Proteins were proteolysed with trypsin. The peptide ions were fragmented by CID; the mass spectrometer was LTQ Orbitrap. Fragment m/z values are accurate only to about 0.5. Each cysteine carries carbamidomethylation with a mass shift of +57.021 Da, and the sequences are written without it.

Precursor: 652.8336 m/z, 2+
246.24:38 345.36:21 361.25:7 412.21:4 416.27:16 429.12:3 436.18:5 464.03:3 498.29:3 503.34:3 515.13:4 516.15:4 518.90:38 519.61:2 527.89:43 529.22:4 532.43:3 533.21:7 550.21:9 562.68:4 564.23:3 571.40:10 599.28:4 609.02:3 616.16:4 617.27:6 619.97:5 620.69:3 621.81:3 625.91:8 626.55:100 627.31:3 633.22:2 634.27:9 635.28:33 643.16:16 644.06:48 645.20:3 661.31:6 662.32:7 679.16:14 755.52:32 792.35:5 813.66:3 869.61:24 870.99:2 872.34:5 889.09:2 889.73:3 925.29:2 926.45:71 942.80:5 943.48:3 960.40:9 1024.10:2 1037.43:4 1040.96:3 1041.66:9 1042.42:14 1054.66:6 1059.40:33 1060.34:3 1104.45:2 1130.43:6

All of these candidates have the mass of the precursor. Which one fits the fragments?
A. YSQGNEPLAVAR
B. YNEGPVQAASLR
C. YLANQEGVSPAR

Which one? A, YSQGNEPLAVAR. Matching b and y ions: 19 for A, 4 for B and 6 for C.

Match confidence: high, 99%
Ion assignments:
y6: 626.55
y9: 926.45
p-H2O++: 644.06
y10++: 527.89
y10-H2O++: 518.90
y2: 246.24
b10: 1059.40
y7: 755.52
y8: 869.61
y3: 345.36
y4: 416.27
b10-NH3: 1042.42
b6: 679.16
y11++: 571.40
b9: 960.40
b10-H2O: 1041.66
b5: 550.21
b6-NH3: 662.32
b5-NH3: 533.21
b3-H2O: 361.25
y10: 1054.66
b11: 1130.43
b6-H2O: 661.31
b4: 436.18
b8-NH3: 872.34
y5: 529.22
b10 M+1: 1060.34
b9-NH3: 943.48